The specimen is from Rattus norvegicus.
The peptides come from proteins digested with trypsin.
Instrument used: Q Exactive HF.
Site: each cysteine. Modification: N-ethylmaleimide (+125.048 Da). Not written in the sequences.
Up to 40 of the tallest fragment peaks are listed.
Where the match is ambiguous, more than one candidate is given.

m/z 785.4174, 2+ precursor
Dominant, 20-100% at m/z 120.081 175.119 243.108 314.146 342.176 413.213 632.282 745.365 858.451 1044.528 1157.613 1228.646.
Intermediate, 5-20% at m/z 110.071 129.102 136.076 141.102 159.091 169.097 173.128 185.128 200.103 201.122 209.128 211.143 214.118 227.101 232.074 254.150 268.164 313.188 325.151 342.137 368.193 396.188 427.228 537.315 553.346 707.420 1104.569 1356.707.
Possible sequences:
- VNQAIWLLCTGAR (confident, 99%)
Modified residues: only the fixed ones | Molecular formula: C70H112N20O19S | Calculated mass: 1568.8133 Da | Precursor error: +4.4 ppm | Intensity explained: 68% | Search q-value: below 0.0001 | Residues the ladder does not order: V1-N2, C9-A12
Assignments: 159.091 [imm. W], 175.119 [y1], 185.128 [internal AI], 200.103 [internal QA], 214.118 [b2], 243.108 [internal NQ], 313.188 [internal QAI], 314.146 [internal NQA], 325.151 [b3-NH3], 342.176 [b3], 396.188 [b4-NH3], 413.213 [b4], 427.228 [internal NQAI], 632.282 [y5], 745.365 [y6], 858.451 [y7], 1044.528 [y8], 1157.613 [y9], 1228.646 [y10], 1356.707 [y11]